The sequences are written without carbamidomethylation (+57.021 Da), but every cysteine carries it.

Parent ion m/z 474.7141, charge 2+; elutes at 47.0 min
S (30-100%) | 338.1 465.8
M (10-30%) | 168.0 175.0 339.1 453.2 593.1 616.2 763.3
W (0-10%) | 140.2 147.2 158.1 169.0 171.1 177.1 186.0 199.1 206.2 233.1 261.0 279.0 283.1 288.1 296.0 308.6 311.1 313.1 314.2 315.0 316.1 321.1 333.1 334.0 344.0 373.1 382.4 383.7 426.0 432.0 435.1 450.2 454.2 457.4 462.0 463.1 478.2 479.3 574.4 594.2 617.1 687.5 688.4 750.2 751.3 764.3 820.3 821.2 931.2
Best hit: QGFYDYR - firm, 99%
Formula: C44H57N11O13
Monoisotopic mass: 947.4137 Da
Share of listed intensity explained: 71%
Bond coverage: 6 of 6
Protein match: 3-hydroxybutyryl-CoA dehydrogenase (HMPREF0389_00746, D6GPX3)
Protein positions: 274-280
Observed mass: 947.414 Da
Order not fixed by the main ion series: none
What each peak is:
- 168.0: b2-H2O+
- 175.0: y1+
- 186.0: b2+
- 315.0: b3-H2O+
- 321.1: y2-NH3+
- 333.1: b3+
- 338.1: y2+
- 453.2: y3+
- 454.2: y3+ iso1
- 465.8: prec-H2O++
- 478.2: b4-H2O+
- 593.1: b5-H2O+
- 616.2: y4+
- 617.1: y4+ iso1
- 763.3: y5+
- 764.3: y5+ iso1
- 820.3: y6+
- 821.2: y6+ iso1

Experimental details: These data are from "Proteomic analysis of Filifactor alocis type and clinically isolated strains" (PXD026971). Origin (species): Filifactor alocis. Sample conditions: material: cells; medium: fastidious anaerobe agar; time: 3 days; extract: tryptic digest (PreOmics iST). The protein sample was treated with trypsin for digestion. MS instrument: Orbitrap Fusion | fragmentation: HCD. Low-resolution MS/MS; allow 0.5 m/z on fragment masses.